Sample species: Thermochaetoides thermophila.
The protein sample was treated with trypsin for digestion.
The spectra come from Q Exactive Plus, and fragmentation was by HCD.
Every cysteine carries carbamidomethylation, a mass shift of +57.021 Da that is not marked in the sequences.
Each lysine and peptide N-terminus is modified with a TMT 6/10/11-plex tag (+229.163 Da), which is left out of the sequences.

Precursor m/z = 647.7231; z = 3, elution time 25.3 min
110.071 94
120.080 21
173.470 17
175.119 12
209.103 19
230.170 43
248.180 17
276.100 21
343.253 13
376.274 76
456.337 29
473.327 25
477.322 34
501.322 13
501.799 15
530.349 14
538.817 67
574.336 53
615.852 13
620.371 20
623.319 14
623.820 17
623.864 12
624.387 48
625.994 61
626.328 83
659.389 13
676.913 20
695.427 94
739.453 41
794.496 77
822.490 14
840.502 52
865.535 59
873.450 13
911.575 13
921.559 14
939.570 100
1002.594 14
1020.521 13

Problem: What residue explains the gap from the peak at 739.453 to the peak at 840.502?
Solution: That is a gap of 101.049, so it matches threonine (T) (residue mass 101.048).

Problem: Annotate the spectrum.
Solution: imm. H = 110.071 | imm. F = 120.080 | internal-HA = 209.103 | tag ion = 230.170 | b1 = 343.253 | y1 = 376.274 | b2 = 456.337 | y2 = 477.322 | y7++ = 501.799 | b8++ = 538.817 | b9++ = 574.336 | b10++ = 623.864 | y3 = 624.387 | b11++ = 659.389 | y4 = 695.427 | b5 = 739.453 | y5 = 794.496 | b6-H2O = 822.490 | b6 = 840.502 | y6 = 865.535 | a7 = 911.575 | b7-H2O = 921.559 | b7 = 939.570 | y7 = 1002.594

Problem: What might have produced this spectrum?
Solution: LLPADTVHAVAFTK (0.99)

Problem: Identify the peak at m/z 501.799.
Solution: Identity of m/z 501.799: y7++ - the last 7 residues (HAVAFTK), charge 2+.

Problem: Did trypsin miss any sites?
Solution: There are none.

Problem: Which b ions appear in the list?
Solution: b1, b2, b5, b6, b7, b8, b9, b10 and b11.

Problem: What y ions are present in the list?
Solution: y1, y2, y3, y4, y5, y6 and y7.